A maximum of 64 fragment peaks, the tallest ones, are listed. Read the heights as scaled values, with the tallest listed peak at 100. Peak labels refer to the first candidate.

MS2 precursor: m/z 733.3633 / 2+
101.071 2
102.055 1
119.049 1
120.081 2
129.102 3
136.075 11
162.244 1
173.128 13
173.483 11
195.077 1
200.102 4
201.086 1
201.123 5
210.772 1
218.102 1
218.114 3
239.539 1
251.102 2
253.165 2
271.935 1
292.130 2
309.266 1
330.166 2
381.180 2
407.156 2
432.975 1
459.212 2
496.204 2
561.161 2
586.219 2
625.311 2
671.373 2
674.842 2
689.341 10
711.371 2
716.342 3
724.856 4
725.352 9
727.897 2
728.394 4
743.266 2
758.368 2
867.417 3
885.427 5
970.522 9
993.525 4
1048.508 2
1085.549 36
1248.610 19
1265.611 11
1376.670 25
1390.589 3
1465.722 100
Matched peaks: 218.114 is y2 +QA, 381.180 is y3 +Y, 496.204 is y4 +D, 1265.611 is y10, 201.123 is b2 +SL, 330.166 is b3 +E, 459.212 is b4 +E, 728.394 is b6 +LR, 970.522 is b8 +LE, 1085.549 is b9 +D, 1248.610 is b10 +Y, 1376.670 is b11 +Q, 200.102 is y2-H2O, 201.086 is y2-NH3, 711.371 is b6-NH3, 173.128 is a2, 724.856 is p-NH3²⁺, 1465.722 is p, 292.130 is int(YQ), 407.156 is int(DYQ), 101.071 is immonium Q, 102.055 is immonium E, 136.075 is immonium Y
ID: SLEELRLEDYQA, probability 99%
Formula: C63H100N16O24; Precursor mass error: +1.6 ppm; Backbone bonds with an ion: 8 of 11; Source protein: Nuclear pore complex protein Nup98-Nup96 (NUP98, P52948); Protein's organism: Homo sapiens; Order taken from the database: S1-L2, L5-R6, L7-E8

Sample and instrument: Organism of origin: Homo sapiens. Sample details: run type: fraction series; strain: SK-N-MC expressing HLA-A*02:01; material: cells; health: Ewing sarcoma; treatment: untreated; extract: HLA class I peptides (bb7.2 immunoprecipitation); fraction: 2. No protease was used to prepare these peptides. Data were collected on Orbitrap Fusion.